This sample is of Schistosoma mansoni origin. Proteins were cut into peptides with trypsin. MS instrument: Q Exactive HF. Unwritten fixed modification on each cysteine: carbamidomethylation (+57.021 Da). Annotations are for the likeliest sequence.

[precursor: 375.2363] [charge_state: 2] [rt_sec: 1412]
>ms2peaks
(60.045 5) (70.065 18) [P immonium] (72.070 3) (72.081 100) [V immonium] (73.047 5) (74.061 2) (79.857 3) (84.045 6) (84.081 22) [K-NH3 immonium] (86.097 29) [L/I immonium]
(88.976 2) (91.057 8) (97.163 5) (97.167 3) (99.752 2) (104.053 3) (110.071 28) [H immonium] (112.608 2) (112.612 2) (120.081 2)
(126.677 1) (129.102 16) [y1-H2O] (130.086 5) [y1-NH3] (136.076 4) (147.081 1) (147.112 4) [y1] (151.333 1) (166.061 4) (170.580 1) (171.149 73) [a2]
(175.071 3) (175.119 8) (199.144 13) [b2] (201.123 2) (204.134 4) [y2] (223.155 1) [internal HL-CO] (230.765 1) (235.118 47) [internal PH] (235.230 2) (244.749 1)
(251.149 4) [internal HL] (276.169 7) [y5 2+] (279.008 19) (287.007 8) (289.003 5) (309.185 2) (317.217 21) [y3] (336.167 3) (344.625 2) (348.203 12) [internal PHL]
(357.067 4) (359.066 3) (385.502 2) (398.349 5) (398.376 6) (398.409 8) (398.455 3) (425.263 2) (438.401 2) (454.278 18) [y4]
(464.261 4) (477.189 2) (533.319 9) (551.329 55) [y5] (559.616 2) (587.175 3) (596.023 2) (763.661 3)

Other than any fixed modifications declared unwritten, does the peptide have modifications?
No modifications to list.

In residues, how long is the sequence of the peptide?
Number of residues: 7.

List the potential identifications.
1) VVPHLGK: 0.98